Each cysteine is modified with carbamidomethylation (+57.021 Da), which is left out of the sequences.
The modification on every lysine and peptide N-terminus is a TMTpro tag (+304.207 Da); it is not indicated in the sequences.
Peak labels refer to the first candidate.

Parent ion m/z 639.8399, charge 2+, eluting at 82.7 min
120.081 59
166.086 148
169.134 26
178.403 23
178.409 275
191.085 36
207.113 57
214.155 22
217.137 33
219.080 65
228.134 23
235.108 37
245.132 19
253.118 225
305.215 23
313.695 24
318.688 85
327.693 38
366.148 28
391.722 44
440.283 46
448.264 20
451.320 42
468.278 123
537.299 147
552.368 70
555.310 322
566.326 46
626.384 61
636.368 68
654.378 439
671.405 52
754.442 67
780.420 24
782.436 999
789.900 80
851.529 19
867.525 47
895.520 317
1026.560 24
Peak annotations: y1 = 166.086 | y2 = 253.118 | b1 = 468.278 | b2 = 555.310 | b3 = 654.378 | b4 = 782.436 | b5 = 895.520 | b6 = 1026.560 | y2-H2O = 235.108 | y3-H2O = 366.148 | b2-H2O = 537.299 | b3-H2O = 636.368 | a1 = 440.283 | a3 = 626.384 | a4 = 754.442 | a5 = 867.525 | int. MS-CO = 191.085 | int. LM-CO = 217.137 | int. MS = 219.080 | int. VQ = 228.134 | int. LM = 245.132 | Imm-F = 120.081 | tag ion = 305.215
Candidates:
1. YSVQLMSF [0.99]
Calculated monoisotopic mass: 1277.6651 Da
Precursor error: +0.2 ppm
Organism: Homo sapiens
Observed mass: 1277.665 Da
Residues whose order the peaks leave open: none

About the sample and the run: Sampled organism(s): Homo sapiens. Experimental condition: strain: HCT116; material: cell lysate; extract: soluble fraction after 48-58 °C heat gradient; multiplexed treatments: water control, O-acetyl-ADP-ribose, ADP-ribose, nicotinamide, NAD, AMP (1 mM each). Protease used: trypsin. Recorded with HCD fragmentation (instrument: Orbitrap Fusion Lumos).